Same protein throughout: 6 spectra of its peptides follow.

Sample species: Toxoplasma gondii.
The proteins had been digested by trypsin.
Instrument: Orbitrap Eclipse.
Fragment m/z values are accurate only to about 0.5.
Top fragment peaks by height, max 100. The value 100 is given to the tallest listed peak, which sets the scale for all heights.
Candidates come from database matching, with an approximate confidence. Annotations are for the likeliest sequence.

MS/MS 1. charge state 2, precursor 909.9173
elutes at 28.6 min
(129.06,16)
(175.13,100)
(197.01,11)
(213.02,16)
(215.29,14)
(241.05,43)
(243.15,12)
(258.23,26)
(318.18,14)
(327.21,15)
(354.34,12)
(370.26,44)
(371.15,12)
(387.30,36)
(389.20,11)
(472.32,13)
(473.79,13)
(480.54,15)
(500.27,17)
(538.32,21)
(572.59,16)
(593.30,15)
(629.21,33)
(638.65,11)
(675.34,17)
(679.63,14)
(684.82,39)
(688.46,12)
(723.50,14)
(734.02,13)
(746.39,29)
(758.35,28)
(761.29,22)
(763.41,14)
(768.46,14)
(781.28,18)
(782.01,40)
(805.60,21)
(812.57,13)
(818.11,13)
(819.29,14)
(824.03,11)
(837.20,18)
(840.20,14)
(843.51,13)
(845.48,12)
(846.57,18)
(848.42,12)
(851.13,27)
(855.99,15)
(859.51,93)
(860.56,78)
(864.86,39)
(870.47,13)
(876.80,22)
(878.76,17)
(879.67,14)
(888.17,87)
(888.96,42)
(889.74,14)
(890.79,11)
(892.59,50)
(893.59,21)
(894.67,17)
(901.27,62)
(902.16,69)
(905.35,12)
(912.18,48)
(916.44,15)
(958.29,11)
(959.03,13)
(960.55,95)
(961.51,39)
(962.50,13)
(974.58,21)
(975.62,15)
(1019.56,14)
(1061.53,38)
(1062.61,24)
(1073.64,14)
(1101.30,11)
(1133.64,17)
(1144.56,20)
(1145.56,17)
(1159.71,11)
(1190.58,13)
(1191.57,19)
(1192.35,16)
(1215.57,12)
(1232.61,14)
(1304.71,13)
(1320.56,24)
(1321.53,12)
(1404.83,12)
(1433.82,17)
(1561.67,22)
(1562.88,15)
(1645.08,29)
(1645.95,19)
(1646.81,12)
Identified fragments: 175.13 y1 +R | 387.30 y3 +PD | 675.34 y5 +C[Carbamidomethyl]Q | 746.39 y6 +A | 859.51 y7 +L | 974.58 y8 +D | 1061.53 y9 +S | 1190.58 y10 +E | 1561.67 y13 +LEE | 258.23 b2 +TR | 500.27 b4 +LE | 629.21 b5 +E | 758.35 b6 +E | 845.48 b7 +S | 960.55 b8 +D | 1073.64 b9 +L | 1144.56 b10 +A | 1304.71 b11 +C[Carbamidomethyl] | 370.26 y3-NH3 | 354.34 b3-NH3 | 472.32 a4 | 901.27 prec-H2O^2 | 371.15 y3-NH3 isotope | 961.51 b8 isotope | 975.62 y8 isotope | 1062.61 y9 isotope | 1145.56 b10 isotope
Proposed peptides:
- TRLEEESDLAC[Carbamidomethyl]QPDR [very strong, 99%]

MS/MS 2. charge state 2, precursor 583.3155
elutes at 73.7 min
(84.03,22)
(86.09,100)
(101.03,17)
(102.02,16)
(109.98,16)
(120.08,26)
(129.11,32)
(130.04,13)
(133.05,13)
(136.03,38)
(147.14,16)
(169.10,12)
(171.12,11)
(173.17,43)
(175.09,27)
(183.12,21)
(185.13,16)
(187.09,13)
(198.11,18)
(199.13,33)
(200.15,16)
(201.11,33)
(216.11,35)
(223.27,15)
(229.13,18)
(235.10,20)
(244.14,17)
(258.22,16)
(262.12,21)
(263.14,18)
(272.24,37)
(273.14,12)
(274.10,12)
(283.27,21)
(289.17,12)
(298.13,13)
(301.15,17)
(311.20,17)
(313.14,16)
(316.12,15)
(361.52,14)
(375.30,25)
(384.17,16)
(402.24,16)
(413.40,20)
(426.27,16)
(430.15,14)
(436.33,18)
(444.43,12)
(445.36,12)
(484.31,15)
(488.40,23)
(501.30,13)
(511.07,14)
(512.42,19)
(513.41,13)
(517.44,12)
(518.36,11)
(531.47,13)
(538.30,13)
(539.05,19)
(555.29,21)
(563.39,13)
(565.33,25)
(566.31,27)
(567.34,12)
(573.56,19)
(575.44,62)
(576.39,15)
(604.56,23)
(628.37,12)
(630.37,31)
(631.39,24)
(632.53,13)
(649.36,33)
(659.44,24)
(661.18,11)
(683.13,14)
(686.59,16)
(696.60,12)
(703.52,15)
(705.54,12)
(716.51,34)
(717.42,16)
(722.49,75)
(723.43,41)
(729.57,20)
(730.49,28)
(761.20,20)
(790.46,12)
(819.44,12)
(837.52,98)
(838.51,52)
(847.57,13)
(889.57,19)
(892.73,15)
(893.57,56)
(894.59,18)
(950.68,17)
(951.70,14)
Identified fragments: 175.09 y1 +R | 262.12 y2 +S | 375.30 y3 +L | 488.40 y4 +I | 575.44 y5 +S | 722.49 y6 +F | 837.52 y7 +D | 950.68 y8 +L | 129.11 b2 +AG | 216.11 b3 +S | 198.11 b3-H2O | 311.20 b4-H2O | 426.27 b5-H2O | 86.09 L/I immonium | 120.08 F immonium | 576.39 y5 isotope | 723.43 y6 isotope | 838.51 y7 isotope
Proposed peptides:
- AGSLDFSILSR [very strong, 99%]

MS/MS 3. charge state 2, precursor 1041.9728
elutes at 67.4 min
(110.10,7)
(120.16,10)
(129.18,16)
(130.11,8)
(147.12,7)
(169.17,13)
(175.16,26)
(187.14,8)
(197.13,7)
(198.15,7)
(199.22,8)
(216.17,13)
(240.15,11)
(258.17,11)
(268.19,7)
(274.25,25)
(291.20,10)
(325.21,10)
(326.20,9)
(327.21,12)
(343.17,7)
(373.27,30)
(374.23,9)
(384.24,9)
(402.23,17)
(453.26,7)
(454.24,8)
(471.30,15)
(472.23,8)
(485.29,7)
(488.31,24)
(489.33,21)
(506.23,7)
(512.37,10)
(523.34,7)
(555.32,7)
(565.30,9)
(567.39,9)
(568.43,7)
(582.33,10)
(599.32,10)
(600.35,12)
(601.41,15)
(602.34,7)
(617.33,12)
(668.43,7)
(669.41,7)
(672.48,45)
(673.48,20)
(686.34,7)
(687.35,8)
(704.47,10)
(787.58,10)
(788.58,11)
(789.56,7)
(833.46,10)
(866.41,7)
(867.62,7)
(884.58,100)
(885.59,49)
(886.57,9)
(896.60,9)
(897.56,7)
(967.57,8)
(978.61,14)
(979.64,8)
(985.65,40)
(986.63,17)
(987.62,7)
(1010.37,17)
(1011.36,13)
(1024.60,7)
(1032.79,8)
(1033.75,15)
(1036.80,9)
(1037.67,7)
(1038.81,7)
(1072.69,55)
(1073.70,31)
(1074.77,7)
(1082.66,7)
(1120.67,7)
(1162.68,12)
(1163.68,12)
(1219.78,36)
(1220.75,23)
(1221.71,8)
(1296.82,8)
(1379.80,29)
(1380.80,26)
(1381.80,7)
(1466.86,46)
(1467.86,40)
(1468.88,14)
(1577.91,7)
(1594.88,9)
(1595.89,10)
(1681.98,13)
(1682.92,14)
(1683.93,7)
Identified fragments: 175.16 y1 +R | 373.27 y3 +VV | 488.31 y4 +D | 601.41 y5 +L | 672.48 y6 +A | 787.58 y7 +D | 884.58 y8 +P | 985.65 y9 +T | 1072.69 y10 +S | 1219.78 y11 +F | 1379.80 y12 +C[Carbamidomethyl] | 1466.86 y13 +S | 1594.88 y14 +Q | 1681.98 y15 +S | 402.23 b4 | 489.33 b5 +S | 617.33 b6 +Q | 704.47 b7 +S | 1595.89 b15 | 867.62 y8-NH3 | 967.57 y9-H2O | 384.24 b4-H2O | 599.32 b6-H2O | 600.35 b6-NH3 | 686.34 b7-H2O | 687.35 b7-NH3 | 274.25 y2 or b3 | 471.30 b5-H2O or y4-NH3 | 120.16 F immonium | 602.34 y5 isotope | 673.48 y6 isotope | 885.59 y8 isotope | 986.63 y9 isotope | 1073.70 y10 isotope | 1220.75 y11 isotope | 1380.80 y12 isotope | 1467.86 y13 isotope | 1682.92 y15 isotope
Proposed peptides:
- SGEQSQSC[Carbamidomethyl]FSTPDALDVVR [very strong, 99%]

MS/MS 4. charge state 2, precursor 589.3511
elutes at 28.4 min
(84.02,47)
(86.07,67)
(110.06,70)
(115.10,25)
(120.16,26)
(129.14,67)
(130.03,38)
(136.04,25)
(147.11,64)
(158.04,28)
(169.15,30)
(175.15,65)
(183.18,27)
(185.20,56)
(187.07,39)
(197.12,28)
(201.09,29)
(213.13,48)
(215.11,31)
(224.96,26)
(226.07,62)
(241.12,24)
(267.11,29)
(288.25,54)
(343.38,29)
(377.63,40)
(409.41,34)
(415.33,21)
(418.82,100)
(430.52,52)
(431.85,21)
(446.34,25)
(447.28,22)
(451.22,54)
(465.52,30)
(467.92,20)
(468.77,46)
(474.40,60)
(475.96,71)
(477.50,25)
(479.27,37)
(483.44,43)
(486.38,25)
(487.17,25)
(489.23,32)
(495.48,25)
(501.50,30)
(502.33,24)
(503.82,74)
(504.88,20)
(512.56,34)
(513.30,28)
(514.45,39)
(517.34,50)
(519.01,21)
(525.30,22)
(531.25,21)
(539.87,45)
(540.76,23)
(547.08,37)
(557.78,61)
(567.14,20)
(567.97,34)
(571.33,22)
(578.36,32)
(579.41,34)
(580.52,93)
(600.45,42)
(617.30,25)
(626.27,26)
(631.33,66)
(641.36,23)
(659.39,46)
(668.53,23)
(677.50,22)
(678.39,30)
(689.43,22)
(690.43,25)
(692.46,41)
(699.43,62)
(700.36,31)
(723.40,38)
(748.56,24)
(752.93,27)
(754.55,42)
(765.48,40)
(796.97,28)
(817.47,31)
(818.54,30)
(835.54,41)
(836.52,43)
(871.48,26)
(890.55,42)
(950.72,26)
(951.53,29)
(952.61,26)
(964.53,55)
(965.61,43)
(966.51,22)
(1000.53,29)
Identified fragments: 147.11 y1 +K | 343.38 y3 +PV | 600.45 y6 +VAS | 699.43 y7 +V | 836.52 y8 +H | 483.44 y9^2 +E | 539.87 y10^2 +L | 213.13 b2 +VL | 479.27 b4 +EH | 578.36 b5 +V | 677.50 b6 +V | 748.56 b7 +A | 835.54 b8 +S | 129.14 y1-H2O | 185.20 a2 | 580.52 prec-H2O^2 | 86.07 L/I immonium | 110.06 H immonium | 700.36 y7 isotope
Proposed peptides:
- VLEHVVASPVK [very strong, 99%]

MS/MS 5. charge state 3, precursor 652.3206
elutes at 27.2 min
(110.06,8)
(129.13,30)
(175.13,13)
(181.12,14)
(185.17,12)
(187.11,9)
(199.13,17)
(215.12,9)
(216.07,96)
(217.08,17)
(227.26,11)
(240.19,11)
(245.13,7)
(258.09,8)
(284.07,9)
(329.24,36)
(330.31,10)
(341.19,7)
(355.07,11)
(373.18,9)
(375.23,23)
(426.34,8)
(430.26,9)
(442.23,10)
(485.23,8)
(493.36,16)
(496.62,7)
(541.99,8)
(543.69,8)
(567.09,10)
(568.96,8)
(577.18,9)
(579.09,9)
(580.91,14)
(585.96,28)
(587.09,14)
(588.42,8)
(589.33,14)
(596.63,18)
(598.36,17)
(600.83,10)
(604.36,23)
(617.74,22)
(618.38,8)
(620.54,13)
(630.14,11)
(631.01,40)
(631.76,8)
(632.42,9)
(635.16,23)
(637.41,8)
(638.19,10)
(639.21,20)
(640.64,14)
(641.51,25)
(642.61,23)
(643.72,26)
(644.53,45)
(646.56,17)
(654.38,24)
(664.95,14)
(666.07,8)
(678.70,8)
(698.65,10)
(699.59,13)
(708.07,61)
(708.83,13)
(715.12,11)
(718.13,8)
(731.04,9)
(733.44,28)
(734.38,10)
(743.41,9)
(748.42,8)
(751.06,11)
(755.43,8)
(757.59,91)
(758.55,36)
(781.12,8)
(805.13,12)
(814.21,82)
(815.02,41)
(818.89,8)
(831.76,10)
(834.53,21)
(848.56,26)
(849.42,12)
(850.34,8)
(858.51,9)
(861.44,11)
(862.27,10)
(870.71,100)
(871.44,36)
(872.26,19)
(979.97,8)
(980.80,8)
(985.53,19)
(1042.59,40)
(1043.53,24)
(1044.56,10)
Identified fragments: 175.13 y1 +R | 375.23 y3 +LS | 604.36 y6 +GGD | 848.56 y8 +DE | 985.53 y9 +H | 493.36 y9^2 | 1042.59 y10 +G | 585.96 y11^2 +K | 708.07 y13^2 +DE | 757.59 y14^2 +V | 814.21 y15^2 +L | 870.71 y16^2 +L | 216.07 b2 +SQ | 329.24 b3 +L | 442.23 b4 +L | 245.13 y2-NH3 | 199.13 b2-NH3 | 733.44 y7 or b14^2 | 646.56 prec-H2O^3 | 110.06 H immonium | 849.42 y8 isotope | 1043.53 y10 isotope
Proposed peptides:
- SQLLVDEKGHDEGGDLSR [very strong, 99%]

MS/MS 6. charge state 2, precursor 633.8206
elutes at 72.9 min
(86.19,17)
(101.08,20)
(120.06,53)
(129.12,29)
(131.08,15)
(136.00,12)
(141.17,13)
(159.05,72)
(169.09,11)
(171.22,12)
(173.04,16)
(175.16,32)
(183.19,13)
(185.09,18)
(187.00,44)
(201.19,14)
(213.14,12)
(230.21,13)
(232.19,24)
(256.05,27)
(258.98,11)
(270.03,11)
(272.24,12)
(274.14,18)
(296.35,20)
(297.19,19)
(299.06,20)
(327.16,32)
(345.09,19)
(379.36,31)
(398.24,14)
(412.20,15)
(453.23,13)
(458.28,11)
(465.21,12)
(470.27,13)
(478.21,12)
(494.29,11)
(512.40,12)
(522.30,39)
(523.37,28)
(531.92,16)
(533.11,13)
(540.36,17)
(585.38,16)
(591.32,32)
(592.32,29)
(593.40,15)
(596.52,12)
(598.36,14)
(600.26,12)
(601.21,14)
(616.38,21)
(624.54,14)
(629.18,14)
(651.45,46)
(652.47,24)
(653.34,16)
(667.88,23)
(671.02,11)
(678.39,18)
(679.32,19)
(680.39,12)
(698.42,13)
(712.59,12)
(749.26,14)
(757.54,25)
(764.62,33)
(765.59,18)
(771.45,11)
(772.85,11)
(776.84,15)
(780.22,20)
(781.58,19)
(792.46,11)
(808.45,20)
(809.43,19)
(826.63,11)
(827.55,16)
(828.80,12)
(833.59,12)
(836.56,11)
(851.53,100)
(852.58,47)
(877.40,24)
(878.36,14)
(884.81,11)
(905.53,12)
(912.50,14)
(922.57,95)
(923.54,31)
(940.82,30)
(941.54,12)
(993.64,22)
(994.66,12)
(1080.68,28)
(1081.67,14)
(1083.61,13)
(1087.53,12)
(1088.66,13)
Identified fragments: 175.16 y1 +R | 522.30 y4 +SLF | 651.45 y5 +E | 764.62 y6 +L | 851.53 y7 +S | 922.57 y8 +A | 993.64 y9 +A | 1080.68 y10 +S | 187.00 b2 +GE | 274.14 b3 +S | 345.09 b4 +A | 616.38 b7 +ASL | 905.53 y8-NH3 | 169.09 b2-H2O | 256.05 b3-H2O | 327.16 b4-H2O | 398.24 b5-H2O | 598.36 b7-H2O | 159.05 a2 | 86.19 L/I immonium | 120.06 F immonium | 652.47 y5 isotope | 765.59 y6 isotope | 852.58 y7 isotope | 923.54 y8 isotope | 994.66 y9 isotope | 1081.67 y10 isotope
Proposed peptides:
- GESAASLESLFR [very strong, 99%]

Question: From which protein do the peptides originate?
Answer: Cyclic nucleotide-binding domain-containing protein (TGME49_295850, A0A125YQM1).